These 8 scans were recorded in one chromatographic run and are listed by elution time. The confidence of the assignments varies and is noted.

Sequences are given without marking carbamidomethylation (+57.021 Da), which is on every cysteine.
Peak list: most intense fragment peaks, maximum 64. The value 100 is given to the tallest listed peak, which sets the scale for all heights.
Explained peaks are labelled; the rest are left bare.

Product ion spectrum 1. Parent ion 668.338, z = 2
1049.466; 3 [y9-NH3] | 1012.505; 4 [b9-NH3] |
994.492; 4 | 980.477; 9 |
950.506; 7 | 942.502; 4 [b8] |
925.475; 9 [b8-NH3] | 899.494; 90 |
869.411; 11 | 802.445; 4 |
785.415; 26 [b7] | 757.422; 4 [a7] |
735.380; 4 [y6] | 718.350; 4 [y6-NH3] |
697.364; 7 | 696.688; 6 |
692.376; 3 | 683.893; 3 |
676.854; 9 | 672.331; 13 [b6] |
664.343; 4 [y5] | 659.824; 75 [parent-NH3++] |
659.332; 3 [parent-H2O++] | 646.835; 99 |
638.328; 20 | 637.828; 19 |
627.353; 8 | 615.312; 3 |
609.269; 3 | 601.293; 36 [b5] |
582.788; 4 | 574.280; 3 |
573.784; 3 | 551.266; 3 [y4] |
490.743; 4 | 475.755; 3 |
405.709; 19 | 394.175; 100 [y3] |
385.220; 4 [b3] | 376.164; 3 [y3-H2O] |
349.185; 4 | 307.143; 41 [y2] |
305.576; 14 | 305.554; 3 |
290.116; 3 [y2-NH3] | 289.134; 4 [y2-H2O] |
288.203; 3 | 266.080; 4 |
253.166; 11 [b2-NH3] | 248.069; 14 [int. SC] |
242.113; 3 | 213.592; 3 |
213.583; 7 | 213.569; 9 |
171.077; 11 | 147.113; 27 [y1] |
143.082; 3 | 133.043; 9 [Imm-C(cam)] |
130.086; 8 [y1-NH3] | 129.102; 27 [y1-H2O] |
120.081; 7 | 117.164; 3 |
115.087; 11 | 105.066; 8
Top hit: IRDTDALR[Deamidated]SCK
Match confidence: good
Not ruled out: nothing close
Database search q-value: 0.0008 | From protein: Chondroadherin (Chad, O55226) | Residues the ladder does not order: I1-D3, T4-D5

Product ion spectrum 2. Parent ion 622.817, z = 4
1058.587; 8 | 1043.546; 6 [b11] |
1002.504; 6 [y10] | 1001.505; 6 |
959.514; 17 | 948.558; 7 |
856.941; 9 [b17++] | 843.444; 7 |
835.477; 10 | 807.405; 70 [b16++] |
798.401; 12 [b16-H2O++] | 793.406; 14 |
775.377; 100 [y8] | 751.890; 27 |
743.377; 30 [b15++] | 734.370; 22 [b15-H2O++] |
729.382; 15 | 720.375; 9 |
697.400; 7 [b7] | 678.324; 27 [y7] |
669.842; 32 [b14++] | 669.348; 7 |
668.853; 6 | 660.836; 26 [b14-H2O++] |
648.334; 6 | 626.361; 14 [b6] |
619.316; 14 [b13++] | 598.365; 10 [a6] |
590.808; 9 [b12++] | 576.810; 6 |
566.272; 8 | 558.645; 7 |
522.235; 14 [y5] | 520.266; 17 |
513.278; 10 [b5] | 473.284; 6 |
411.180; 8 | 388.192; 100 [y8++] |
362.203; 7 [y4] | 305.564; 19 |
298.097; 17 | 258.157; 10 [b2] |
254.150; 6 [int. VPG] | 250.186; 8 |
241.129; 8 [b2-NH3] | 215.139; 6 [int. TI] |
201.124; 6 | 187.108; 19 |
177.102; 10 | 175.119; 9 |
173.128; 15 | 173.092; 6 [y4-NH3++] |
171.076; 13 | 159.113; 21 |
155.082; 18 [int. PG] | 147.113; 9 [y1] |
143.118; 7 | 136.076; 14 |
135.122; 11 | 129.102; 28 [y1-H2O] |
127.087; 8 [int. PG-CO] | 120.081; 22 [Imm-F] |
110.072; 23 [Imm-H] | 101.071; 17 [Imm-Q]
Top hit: TRPGTIATSGTHGTFQVPGVCAGSK with an M+1 precursor
Match confidence: firm
Not ruled out: nothing close
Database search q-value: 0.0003 | From protein: Cartilage intermediate layer protein 2 (Cilp2, D3Z7H8) | Residues the ladder does not order: T1-R2, P3-T5, T8-T11, G19-V20, A22-S24

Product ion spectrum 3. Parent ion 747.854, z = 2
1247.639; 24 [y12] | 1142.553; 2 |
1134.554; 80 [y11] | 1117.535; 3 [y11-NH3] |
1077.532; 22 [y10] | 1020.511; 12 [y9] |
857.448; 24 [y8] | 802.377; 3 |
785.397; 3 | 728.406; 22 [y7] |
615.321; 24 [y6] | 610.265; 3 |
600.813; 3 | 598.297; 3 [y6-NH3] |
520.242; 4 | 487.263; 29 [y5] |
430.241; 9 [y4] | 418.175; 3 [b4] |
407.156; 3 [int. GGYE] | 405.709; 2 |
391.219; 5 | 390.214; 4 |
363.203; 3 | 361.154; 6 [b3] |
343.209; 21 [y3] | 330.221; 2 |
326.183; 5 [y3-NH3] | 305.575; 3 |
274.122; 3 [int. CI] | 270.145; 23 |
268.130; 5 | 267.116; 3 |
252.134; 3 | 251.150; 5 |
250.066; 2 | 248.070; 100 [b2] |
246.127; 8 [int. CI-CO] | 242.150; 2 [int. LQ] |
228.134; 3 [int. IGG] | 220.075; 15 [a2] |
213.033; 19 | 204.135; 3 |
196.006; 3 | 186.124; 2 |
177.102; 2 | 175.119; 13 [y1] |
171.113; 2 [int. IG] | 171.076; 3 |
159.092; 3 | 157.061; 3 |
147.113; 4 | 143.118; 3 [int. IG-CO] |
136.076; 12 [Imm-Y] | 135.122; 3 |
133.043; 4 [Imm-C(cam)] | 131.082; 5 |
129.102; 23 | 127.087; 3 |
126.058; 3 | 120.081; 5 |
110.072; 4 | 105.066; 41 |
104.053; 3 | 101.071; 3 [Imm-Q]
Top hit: SCIGGYELQGSPAR
Match confidence: firm
Not ruled out: nothing close
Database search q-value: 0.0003 | From protein: Sushi-repeat-containing protein SRPX (Srpx, Q9R0M3) | Cleavage: one end was not made by the enzyme | Residues the ladder does not order: S1-C2, P12-A13

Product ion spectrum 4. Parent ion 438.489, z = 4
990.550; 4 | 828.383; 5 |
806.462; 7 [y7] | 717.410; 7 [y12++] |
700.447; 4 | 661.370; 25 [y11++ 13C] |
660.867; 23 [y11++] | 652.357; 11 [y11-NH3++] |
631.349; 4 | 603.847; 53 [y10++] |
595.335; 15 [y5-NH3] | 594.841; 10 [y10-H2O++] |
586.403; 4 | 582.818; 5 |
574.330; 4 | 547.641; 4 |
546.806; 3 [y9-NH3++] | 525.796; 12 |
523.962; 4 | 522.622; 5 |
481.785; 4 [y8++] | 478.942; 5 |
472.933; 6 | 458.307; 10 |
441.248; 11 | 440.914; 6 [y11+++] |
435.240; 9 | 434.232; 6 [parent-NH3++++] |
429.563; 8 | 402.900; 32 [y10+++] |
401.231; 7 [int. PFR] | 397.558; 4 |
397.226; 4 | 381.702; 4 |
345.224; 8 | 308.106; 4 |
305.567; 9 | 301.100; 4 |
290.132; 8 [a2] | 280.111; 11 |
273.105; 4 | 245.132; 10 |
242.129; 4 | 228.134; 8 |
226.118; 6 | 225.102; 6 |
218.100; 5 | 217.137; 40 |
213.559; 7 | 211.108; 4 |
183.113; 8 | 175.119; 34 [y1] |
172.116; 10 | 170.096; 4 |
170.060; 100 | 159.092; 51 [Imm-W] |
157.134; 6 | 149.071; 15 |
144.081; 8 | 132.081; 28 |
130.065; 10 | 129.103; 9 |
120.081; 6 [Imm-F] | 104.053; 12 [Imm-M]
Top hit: WMLNPFRPPSPPRR
Match confidence: good
Not ruled out: nothing close
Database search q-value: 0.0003 | From protein: Proteoglycan 4 (Prg4, Q9JM99) | Cleavage: one end was not made by the enzyme | Residues the ladder does not order: W1-M2, P5-F6, P8-R13

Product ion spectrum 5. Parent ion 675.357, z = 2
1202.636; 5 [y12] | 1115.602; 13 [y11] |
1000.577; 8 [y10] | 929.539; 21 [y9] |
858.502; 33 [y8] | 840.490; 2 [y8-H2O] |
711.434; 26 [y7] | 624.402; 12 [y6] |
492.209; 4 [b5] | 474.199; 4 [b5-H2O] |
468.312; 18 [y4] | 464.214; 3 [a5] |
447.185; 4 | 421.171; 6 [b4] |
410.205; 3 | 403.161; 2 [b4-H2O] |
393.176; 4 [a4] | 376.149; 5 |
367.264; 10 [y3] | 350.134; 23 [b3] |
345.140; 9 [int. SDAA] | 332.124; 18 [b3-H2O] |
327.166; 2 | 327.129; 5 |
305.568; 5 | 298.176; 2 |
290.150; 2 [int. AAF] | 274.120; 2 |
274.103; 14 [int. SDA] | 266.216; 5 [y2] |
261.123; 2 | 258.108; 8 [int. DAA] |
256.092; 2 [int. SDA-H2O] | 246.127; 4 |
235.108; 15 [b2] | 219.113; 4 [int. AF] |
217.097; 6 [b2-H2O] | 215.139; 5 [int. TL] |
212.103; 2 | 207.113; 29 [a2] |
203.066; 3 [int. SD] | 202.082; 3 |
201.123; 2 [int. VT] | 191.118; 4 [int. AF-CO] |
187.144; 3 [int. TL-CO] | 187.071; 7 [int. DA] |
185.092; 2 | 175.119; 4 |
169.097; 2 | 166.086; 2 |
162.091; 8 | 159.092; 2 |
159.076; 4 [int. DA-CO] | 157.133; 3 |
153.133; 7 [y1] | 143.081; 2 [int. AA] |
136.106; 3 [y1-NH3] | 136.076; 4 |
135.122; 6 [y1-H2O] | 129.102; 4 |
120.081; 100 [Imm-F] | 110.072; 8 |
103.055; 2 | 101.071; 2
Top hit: FSDAAFSGVTTLK[Label:13C(6)]
Match confidence: firm
Not ruled out: nothing close
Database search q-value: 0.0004 | From protein: Chondroadherin (Chad, O55226) | Residues the ladder does not order: G8-V9

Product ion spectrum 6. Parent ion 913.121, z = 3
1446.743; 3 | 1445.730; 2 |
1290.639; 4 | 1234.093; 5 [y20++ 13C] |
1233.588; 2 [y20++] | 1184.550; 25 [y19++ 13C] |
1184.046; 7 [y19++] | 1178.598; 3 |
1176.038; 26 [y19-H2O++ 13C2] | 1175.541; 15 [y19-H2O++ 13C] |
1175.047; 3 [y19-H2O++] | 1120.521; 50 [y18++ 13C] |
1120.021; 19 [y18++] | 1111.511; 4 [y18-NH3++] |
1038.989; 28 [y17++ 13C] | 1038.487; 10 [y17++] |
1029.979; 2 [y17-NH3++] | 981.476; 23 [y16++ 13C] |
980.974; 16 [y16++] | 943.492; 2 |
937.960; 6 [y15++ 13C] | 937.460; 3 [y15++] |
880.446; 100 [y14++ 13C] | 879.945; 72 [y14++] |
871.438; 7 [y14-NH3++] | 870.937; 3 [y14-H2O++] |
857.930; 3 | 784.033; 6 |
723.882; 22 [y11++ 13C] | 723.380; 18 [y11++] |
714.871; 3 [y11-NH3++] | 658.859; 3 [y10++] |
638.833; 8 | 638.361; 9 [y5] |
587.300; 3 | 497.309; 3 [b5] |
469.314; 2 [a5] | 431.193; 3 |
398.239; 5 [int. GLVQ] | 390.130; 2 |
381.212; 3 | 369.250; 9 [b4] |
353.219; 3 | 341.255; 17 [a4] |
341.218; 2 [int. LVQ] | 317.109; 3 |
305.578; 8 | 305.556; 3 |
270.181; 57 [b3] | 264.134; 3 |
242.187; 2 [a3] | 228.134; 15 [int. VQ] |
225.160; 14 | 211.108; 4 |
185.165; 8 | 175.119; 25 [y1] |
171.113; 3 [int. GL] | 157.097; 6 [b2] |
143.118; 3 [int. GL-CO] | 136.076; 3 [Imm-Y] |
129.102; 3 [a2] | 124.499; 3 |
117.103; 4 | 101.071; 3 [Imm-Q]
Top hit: VGLVQYN[Deamidated]SDPTDEFFLRDFSTKR with an M+2 precursor
Match confidence: good
Not ruled out: nothing close
From protein: Collagen alpha-3(VI) chain (Col6a3, E9PWQ3) | Residues the ladder does not order: V1-G2, P10-D12, F14-D18, F19-K22

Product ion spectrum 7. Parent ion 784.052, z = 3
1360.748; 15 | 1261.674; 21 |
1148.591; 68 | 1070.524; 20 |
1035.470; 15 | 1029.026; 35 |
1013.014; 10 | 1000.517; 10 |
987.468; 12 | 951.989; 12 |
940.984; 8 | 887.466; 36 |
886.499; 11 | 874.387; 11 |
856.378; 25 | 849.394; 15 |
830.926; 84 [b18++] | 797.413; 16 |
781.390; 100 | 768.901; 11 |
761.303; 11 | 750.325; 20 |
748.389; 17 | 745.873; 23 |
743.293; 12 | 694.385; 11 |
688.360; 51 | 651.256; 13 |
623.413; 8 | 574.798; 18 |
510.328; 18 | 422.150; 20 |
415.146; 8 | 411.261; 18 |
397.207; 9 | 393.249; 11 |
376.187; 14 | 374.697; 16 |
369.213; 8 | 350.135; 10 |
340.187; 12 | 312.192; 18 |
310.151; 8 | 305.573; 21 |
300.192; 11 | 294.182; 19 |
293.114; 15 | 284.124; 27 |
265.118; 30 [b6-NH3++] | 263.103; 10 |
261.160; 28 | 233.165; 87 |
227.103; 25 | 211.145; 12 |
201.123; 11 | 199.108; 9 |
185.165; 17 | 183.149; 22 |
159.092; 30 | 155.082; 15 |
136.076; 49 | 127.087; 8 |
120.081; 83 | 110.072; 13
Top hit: DSGGTKKGVTTGTSSAPQPSMPEK with an M+2 precursor
Match confidence: tentative
Not ruled out: nothing close

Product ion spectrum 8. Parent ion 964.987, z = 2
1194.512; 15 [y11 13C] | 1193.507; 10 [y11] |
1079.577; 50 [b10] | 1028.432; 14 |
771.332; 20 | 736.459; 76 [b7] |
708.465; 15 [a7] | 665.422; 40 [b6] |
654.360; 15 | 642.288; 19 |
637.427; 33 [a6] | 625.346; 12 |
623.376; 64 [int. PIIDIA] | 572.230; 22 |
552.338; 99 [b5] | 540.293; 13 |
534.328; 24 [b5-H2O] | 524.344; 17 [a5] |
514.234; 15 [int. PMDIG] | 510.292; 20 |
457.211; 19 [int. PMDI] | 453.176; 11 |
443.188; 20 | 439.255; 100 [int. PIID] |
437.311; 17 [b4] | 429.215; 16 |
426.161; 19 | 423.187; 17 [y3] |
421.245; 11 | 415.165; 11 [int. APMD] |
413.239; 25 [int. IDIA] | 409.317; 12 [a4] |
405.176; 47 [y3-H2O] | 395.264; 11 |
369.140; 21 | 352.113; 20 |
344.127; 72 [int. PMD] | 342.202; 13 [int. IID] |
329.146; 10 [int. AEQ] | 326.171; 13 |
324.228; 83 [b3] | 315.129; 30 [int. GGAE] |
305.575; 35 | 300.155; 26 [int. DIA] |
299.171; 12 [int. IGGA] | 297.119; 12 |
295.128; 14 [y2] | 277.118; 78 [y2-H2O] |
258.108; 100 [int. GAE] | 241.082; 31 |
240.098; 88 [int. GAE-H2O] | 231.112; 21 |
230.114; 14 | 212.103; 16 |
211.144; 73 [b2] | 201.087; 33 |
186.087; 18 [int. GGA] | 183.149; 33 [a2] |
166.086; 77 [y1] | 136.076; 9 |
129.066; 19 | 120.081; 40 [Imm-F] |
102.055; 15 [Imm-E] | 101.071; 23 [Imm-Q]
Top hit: LPIIDIAPMDIGGAEQEF
Match confidence: firm
Not ruled out: nothing close
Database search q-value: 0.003 | From protein: Collagen alpha-1(II) chain (Col2a1, P28481) | Cleavage: one end was not made by the enzyme | Residues the ladder does not order: L1-P2, P8-D10, I11-E15

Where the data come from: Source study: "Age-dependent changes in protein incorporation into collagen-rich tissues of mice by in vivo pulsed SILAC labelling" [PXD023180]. Organism: Mus musculus. Male mice were fed a heavy-lysine SILAC diet for 3-week pulses at different ages (weaning to 7 weeks, with or without a 3-week light chase; 12–15 weeks; 42–45 weeks). The study measured new protein incorporation into cartilage, bone, skin and plasma to follow proteome turnover during skeletal growth and ageing. Protease for the digest: trypsin. Fragmentation was done with HCD.